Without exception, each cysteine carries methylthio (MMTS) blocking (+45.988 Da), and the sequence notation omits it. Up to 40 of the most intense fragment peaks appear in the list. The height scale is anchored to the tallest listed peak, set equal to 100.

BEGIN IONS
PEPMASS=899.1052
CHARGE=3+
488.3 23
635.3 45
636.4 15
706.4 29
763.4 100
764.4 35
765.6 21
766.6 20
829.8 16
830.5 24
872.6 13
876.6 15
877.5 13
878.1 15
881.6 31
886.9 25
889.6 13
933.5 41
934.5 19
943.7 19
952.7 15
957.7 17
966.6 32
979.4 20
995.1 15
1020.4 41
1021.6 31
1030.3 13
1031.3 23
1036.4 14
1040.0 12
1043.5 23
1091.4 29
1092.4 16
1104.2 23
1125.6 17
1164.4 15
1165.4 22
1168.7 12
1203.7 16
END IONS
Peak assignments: 488.3 (y4), 635.3 (y5 +F), 706.4 (y6 +A), 763.4 (y7 +G), 876.6 (y8 +L), 933.5 (y9 +G), 1020.4 (y10 +S), 943.7 (y18^2), 1043.5 (y20^2 +EA), 1168.7 (y22^2 +SY), 1036.4 (b10), 881.6 (b17^2), 966.6 (b19^2 +GL), 995.1 (b20^2 +G), 1104.2 (b22^2 +AF), 872.6 (b17-18^2), 957.7 (b19-18^2), 636.4 (y5 M+1), 764.4 (y7 M+1), 934.5 (y9 M+1), 1021.6 (y10 M+1)
Match: VDGSSYEANLKPDQVASGLGAFAQNR picked at isotope +1
Probability correct: 0.80
Competing matches: VDGSSYEANLKPDQ(deam)VASGLGAFAQNR - 0.05
A deamidated peptide is hard to tell from a heavier isotope of the unmodified one.
Protein: TOM1-like protein 2 (BEMITA_LOCUS1834, A0A9P0EZS1) | Position in protein: 390-415 | Species: Bemisia tabaci | Measured neutral mass: 2694.294 Da (M+1 peak)

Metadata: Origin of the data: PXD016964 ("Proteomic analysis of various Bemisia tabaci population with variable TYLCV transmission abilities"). Derived from Bemisia tabaci. The digestion used trypsin. These spectra were measured on LTQ Orbitrap Velos. Fragment masses are of low resolution, good to about 0.5 m/z.